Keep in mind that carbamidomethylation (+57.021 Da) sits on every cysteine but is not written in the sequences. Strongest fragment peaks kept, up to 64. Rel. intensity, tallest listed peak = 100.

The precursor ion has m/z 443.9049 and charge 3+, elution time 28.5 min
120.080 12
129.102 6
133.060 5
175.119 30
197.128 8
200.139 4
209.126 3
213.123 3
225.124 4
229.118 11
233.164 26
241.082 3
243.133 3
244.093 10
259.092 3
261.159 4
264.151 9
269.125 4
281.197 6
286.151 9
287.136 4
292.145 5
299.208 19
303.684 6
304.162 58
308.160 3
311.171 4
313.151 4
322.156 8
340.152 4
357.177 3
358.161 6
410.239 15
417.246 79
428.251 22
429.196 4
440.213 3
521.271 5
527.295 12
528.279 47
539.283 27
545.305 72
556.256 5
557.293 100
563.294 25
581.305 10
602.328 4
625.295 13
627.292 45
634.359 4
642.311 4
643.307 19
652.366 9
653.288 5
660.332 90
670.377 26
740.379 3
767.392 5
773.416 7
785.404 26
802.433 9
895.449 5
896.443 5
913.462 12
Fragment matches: y1+ +R at 175.119 | y2+ +E at 304.162 | y3+ +L at 417.246 | y3++ at 209.126 | y4+ +Q at 545.305 | y5+ +D at 660.332 | y6+ +L at 773.416 | b2+ +KA at 200.139 | b3+ +V at 299.208 | b4+ +E at 428.251 | b5+ +E at 557.293 | b6+ +L at 670.377 | b7+ +D at 785.404 | b8+ +Q at 913.462 | y2-H2O+ at 286.151 | y2-NH3+ at 287.136 | y4-H2O+ at 527.295 | y4-NH3+ at 528.279 | y4-H2O++ at 264.151 | y5-NH3+ at 643.307 | y5-NH3++ at 322.156 | b3-H2O+ at 281.197 | b4-H2O+ at 410.239 | b5-H2O+ at 539.283 | b6-H2O+ at 652.366 | b7-H2O+ at 767.392 | b8-H2O+ at 895.449 | b8-NH3+ at 896.443 | internal EL-H2O at 225.124 | internal VE at 229.118 | internal EE-H2O at 241.082 | internal EL at 243.133 | internal DQ at 244.093 | internal EE at 259.092 | internal VEE-H2O at 340.152 | internal LDQ at 357.177 | internal VEE at 358.161 | internal AVEE at 429.196
First choice: KAVEELDQLER
Estimated confidence: 0.99
Competing matches: nothing close
Molecular formula: C56H96N16O21; Monoisotopic mass: 1328.6936 Da; Precursor mass error: -0.5 ppm; Matched intensity: 78%; Bond coverage: 9 of 10; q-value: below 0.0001; Taxon: Ferrimicrobium acidiphilum; Residues the ladder does not order: K1-A2

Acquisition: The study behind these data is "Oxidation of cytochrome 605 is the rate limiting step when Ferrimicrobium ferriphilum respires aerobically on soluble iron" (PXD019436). Sample species: Ferrimicrobium acidiphilum DSM 19497. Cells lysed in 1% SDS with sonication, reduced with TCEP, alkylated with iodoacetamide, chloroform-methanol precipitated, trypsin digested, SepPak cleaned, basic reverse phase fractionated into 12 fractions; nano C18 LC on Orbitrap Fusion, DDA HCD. The sample: strain: DSM 19497; material: cells. Protease for the digest: trypsin. Instrument = Orbitrap Fusion; fragmentation = HCD.